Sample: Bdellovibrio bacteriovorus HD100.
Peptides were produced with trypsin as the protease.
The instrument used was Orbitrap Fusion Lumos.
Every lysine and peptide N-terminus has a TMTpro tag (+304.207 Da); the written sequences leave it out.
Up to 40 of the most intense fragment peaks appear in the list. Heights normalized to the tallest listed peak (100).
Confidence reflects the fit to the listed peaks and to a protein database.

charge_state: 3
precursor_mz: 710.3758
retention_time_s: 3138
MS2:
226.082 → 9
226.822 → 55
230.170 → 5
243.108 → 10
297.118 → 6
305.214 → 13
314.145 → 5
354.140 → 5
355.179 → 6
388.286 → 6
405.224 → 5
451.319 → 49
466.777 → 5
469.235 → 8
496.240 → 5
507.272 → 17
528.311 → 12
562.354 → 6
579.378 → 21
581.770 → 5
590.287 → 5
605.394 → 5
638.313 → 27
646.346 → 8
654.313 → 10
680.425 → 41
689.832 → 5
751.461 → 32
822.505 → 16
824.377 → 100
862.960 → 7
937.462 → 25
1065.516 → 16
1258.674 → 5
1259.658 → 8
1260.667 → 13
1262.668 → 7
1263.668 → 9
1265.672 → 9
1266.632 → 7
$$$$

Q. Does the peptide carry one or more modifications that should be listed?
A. Modifications to report: none.

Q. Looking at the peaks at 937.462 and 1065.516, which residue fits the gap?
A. Subtraction gives 128.054, which matches the residue mass of glutamine (Q) (128.059).

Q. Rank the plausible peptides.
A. SDMADLQNQAATQK
How sure: 0.99

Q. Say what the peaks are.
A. 243.108 -> internal-QN | 305.214 -> whole tag | 314.145 -> internal-NQA | 451.319 -> y1 | 466.777 -> y6-H2O^2+ | 507.272 -> b2 | 562.354 -> y2-NH3 | 579.378 -> y2 | 638.313 -> b3 | 680.425 -> y3 | 751.461 -> y4 | 822.505 -> y5 | 824.377 -> b5 | 937.462 -> b6 | 1065.516 -> b7

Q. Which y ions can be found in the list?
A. y1, y2, y3, y4 and y5.

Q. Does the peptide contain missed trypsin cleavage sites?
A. Count: 0.

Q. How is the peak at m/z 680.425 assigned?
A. m/z 680.425: y3, the last 3 residues (TQK), charge 1+.

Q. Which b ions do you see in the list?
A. b2, b3, b5, b6 and b7.